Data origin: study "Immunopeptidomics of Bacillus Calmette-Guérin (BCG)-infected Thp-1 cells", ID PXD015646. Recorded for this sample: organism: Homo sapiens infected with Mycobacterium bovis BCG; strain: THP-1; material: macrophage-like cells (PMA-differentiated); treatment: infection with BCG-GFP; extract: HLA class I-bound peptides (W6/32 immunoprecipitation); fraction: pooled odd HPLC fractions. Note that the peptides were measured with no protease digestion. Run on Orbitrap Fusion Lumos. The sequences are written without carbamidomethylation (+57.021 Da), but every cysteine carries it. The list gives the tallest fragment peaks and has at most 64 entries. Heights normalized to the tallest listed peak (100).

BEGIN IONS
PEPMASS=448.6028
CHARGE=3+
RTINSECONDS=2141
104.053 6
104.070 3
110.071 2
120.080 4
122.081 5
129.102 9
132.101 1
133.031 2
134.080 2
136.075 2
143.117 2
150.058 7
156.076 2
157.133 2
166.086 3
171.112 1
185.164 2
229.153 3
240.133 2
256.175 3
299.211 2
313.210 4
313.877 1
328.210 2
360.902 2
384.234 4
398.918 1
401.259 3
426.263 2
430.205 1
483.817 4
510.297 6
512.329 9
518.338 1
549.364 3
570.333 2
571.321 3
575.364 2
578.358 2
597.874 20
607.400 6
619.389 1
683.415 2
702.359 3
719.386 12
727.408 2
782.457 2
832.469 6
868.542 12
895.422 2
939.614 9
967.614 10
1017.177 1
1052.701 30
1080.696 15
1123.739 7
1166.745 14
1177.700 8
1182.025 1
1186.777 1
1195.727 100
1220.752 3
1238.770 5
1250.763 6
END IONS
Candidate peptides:
#1 RVQKLSRVINM	secure, 99%
Modified residues: none | Elemental formula: C57H106N20O15S | Calculated mass: 1342.7867 Da | Error: -0.1 ppm | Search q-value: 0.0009 | Source protein: 26S proteasome non-ATPase regulatory subunit 6 (PSMD6, Q15008) | Location: 379-389 | Neutral mass: 1342.787 Da | Order not fixed by the main ion series: R1-V2, S6-R7
Explained peaks: y1 = 150.058, y6 = 719.386, y7 = 832.469, b2 = 256.175, b3 = 384.234, b4 = 512.329, b5^2 = 313.210, b7 = 868.542, b8 = 967.614, b9 = 1080.696, b10^2 = 597.874, y6-NH3 = 702.359, b2-NH3^2 = 120.080, b5-H2O = 607.400, b7-NH3^2 = 426.263, a8 = 939.614, a9 = 1052.701, immonium M = 104.053